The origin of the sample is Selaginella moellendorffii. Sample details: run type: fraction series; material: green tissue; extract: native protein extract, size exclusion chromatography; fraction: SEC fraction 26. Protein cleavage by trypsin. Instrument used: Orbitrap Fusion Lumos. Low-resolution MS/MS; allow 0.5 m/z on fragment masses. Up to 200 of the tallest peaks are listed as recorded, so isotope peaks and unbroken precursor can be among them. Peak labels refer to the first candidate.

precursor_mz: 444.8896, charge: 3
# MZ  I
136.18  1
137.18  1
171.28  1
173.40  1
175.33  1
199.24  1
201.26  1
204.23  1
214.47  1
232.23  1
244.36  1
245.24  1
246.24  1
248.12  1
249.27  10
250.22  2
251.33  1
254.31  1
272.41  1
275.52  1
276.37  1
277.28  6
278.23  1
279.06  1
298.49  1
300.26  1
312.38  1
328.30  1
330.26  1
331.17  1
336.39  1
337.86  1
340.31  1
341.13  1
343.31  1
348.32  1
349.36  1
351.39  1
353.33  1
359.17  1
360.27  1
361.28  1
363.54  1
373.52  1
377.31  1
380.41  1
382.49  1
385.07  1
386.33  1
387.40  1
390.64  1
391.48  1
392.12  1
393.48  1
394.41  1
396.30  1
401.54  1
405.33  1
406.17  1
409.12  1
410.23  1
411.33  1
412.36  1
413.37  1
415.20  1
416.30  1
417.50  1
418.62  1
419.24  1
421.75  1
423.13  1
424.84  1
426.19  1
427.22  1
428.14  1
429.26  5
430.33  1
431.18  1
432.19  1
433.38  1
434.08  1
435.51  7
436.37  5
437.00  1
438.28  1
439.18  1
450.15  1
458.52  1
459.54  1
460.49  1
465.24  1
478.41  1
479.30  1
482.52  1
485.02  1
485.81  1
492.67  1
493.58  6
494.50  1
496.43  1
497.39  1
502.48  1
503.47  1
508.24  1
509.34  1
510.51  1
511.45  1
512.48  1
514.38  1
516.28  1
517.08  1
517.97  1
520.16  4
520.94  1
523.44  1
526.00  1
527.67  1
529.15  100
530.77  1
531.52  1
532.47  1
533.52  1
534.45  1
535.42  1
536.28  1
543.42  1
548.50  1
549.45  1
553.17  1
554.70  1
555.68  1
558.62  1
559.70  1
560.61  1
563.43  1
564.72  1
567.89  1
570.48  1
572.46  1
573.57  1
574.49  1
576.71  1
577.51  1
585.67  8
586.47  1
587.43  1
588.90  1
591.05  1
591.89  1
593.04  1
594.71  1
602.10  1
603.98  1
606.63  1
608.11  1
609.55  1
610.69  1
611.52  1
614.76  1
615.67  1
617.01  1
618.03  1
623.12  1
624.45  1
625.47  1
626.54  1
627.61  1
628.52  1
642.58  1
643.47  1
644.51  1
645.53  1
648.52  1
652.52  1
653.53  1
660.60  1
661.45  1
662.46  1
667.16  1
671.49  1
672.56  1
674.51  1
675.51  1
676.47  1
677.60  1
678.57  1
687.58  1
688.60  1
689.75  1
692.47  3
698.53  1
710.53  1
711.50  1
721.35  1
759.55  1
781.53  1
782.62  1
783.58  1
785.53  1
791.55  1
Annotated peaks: 493.58 y8++, 529.15 y9++ +A, 585.67 y10++ +L, 277.28 b2+ +YL, 435.51 b4+ +AS, 249.27 a2+
Sequence: YLASLNHEETR 0.99
PTMs: none
Formula: C57H89N17O20
Calculated mass: 1331.6470 Da
Matched intensity: 70%
Bond coverage: 4 of 10
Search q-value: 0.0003
Observed mass: 1331.647 Da